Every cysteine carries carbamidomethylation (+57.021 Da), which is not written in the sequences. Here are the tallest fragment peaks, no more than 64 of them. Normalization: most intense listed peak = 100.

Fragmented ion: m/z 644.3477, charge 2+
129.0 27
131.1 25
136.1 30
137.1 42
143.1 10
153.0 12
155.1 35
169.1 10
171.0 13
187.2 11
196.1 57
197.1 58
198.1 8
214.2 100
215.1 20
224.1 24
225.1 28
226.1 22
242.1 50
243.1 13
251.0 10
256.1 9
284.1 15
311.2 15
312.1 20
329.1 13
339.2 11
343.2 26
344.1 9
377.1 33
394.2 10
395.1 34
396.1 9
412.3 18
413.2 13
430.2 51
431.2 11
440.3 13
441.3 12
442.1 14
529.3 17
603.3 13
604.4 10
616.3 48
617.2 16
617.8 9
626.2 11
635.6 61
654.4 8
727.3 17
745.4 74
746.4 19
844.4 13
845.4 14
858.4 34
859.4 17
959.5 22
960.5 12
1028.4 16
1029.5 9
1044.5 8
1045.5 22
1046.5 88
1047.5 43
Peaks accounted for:
137.1 y1-H2O
155.1 y1
214.2 a2
224.1 b2-H2O or y2-H2O
225.1 b2-NH3 or y2-NH3
242.1 y2 or b2
311.2 b3-H2O
312.1 b3-NH3
329.1 b3
343.2 y3
412.3 y4-H2O or b4-H2O
430.2 y4 or b4
529.3 y5
616.3 y6
617.2 y6 isotope
635.6 parent-H2O²⁺
654.4 b6-H2O
727.3 y7-H2O
745.4 y7
746.4 y7 isotope
858.4 y8
859.4 y8 isotope
959.5 y9
960.5 y9 isotope
1028.4 b10-H2O or y10-H2O
1046.5 y10
1047.5 y10 isotope
ID: QISTLESVSTSK[Label:13C(6)15N(2)] (confidence 99%)
Molecular formula: C47[13C]6H94N12[15N]2O22
Theoretical neutral mass: 1286.6809 Da
Precursor mass error: -0.0 ppm
Matched intensity: 59%
Bond coverage: 8 of 11
From protein: E3 UFM1-protein ligase 1 (UFL1, O94874)
Location: 403-414
Species: Homo sapiens
Order not fixed by the main ion series: Q1-I2, V8-S9, T10-S11

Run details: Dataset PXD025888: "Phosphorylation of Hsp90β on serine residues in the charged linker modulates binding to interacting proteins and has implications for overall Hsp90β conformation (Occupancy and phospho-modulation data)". Sample from Homo sapiens. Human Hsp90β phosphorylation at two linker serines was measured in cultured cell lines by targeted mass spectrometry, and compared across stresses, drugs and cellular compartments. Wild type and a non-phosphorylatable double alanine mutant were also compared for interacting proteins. Spectra from Orbitrap Fusion. The fragment scans are low resolution (about ±0.5 m/z).